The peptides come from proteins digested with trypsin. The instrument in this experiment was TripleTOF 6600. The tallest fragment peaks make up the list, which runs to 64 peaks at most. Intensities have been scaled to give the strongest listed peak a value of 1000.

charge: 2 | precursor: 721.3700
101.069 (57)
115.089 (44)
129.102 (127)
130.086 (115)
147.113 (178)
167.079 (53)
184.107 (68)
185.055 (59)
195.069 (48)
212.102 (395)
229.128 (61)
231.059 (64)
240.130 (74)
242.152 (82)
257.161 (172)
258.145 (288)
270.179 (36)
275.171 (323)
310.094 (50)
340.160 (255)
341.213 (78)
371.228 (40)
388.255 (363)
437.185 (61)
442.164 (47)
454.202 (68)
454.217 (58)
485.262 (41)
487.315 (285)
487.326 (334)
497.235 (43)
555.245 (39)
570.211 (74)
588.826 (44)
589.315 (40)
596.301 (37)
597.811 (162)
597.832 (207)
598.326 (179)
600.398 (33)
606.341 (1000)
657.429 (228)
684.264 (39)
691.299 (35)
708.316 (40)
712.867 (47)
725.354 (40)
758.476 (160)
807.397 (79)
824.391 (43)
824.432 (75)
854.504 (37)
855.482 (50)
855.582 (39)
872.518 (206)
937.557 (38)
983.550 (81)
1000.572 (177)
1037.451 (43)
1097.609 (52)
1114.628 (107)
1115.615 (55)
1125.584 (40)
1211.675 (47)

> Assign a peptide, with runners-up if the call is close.
DDPNQNTGIVIQK (0.99)

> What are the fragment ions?
m/z 606.341: y11(2+)
m/z 212.102: int. PN
m/z 388.255: y3
m/z 487.326: y4
m/z 275.171: y2
m/z 258.145: y2-NH3
m/z 340.160: int. PNQ
m/z 657.429: y6
m/z 597.832: y11-NH3(2+)
m/z 872.518: y8
m/z 598.326: y11-NH3(2+) M+1
m/z 147.113: y1
m/z 1000.572: y9
m/z 257.161: y2-H2O
m/z 758.476: y7
m/z 129.102: y1-H2O
m/z 130.086: y1-NH3
m/z 1114.628: y10
m/z 242.152: int. IQ
m/z 983.550: y9-NH3
m/z 341.213: int. VIQ
m/z 570.211: b5
m/z 184.107: int. PN-CO
m/z 454.202: int. PNQN
m/z 231.059: b2
m/z 101.069: imm Q
m/z 1115.615: y10 M+1
m/z 1097.609: y10-NH3
m/z 855.482: y8-NH3
m/z 1211.675: y11
m/z 442.164: b4
m/z 712.867: prec-NH3(2+)
m/z 1037.451: b10-NH3
m/z 371.228: y3-NH3
m/z 555.245: int. PNQNT
m/z 684.264: b6
m/z 854.504: y8-H2O
m/z 270.179: int. GIV
m/z 600.398: y5

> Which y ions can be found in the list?
y1, y2, y3, y4, y5, y6, y7, y8, y9, y10 and y11.

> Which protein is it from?
Pectinesterase (VIT_11s0016g00290, F6HGZ1), residues 450 to 462; the same sequence is also encoded elsewhere (other genes: 2).

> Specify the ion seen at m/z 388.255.
The annotation at m/z 388.255 is y3, which stands for the last 3 residues (IQK), charge 1+.

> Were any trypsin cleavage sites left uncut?
Zero.